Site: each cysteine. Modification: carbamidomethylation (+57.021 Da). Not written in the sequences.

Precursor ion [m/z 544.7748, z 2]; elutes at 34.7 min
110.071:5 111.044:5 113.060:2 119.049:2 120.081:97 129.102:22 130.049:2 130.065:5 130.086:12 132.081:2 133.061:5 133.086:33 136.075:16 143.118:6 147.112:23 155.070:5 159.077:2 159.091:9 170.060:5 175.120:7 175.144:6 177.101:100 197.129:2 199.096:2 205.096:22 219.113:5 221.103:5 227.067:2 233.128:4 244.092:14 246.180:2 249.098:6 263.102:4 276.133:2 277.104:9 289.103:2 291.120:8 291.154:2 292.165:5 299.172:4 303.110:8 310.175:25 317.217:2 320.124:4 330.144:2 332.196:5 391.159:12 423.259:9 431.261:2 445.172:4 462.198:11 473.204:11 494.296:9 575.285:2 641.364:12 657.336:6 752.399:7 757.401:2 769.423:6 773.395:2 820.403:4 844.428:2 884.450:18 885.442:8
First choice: GFDQFALYK
Assignment confidence: firm, 99%
Calculated monoisotopic mass: 1087.5338 Da; Cleavages seen: 7 of 8; Source protein: Platelet glycoprotein VI (GP6, Q9HCN6); Protein's organism: Homo sapiens; Measured neutral mass: 1087.535 Da
Fragment matches: 177.101 [a2], 120.081 [imm(F)], 310.175 [y2], 147.112 [y1], 205.096 [b2], 129.102 [y1-H2O], 884.450 [y7], 136.075 [imm(Y)], 244.092 [internal DQ], 641.364 [y5], 391.159 [internal FDQ], 130.086 [y1-NH3], 462.198 [internal DQFA], 423.259 [y3], 494.296 [y4], 752.399 [y6-NH3], 769.423 [y6], 219.113 [internal FA], 332.196 [internal FAL], 292.165 [y2-H2O], 320.124 [b3], 263.102 [internal FD], 276.133 [internal QF]

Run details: Organism(s): Homo sapiens. Fragmentation type: HCD.